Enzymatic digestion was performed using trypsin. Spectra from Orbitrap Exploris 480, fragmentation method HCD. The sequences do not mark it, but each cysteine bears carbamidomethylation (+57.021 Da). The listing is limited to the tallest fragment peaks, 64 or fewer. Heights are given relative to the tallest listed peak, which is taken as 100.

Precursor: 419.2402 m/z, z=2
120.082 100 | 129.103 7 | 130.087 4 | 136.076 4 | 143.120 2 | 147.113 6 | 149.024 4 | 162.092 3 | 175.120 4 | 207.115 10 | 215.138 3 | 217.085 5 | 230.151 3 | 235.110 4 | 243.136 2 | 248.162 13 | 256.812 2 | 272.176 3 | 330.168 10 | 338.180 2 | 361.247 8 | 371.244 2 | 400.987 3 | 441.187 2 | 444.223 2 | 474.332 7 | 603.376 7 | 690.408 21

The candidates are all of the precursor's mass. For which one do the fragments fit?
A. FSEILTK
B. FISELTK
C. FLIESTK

Answer: A

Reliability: 99%
Labelled peaks: 120.082 = immonium F; 690.408 = y6; 248.162 = y2; 330.168 = internal SEI; 207.115 = a2; 361.247 = y3; 474.332 = y4; 129.103 = y1-H2O; 603.376 = y5; 147.113 = y1; 217.085 = internal SE; 235.110 = b2; 130.087 = y1-NH3; 215.138 = internal LT; 230.151 = y2-H2O; 243.136 = internal EI